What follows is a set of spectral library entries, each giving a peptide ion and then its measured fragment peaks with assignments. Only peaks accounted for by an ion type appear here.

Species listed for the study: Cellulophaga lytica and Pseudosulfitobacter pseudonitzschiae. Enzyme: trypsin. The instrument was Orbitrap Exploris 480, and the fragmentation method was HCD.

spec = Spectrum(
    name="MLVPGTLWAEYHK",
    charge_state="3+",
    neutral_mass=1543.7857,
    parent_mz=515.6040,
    mz=[104.053,110.071,127.087,129.103,130.086,136.076,147.113,155.082,159.092,169.133,197.129,217.137,238.119,245.132,256.129,266.161,284.172,301.129,344.199,369.215,401.207,408.687,417.200,447.235,501.211,524.264,552.775,555.296,558.269,576.278,592.299,599.322,601.304,626.331,629.311,647.315,650.836,815.387,833.394,946.476,1047.524,1086.540,1104.543,1201.607],
    intensity=[268,124,32,40,39,25,83,123,199,52,39,1000,117,641,239,55,153,43,73,111,33,32,44,137,34,35,43,56,40,121,221,36,695,25,49,360,119,35,461,121,72,33,175,101],
    ion=["immonium M","immonium H","PG-CO internal","y1-H2O+","y1-NH3+","immonium Y","y1+","PG internal","immonium W","VP-CO internal","VP internal","a2+","PGT-H2O internal","b2+","PGT internal","y2-H2O+","y2+","YH internal","b3+","PGTL internal","y10+++","y6-NH3++","y6++","y3+","AEYH internal","y8++","y9++","PGTLW internal","y4-H2O+","y4+","y10-H2O++","b6+","y10++","PGTLWA internal","y5-H2O+","y5+","y11++","y6-H2O+","y6+","y7+","y8+","y9-H2O+","y9+","y10+"]
)
Probability correct: 0.99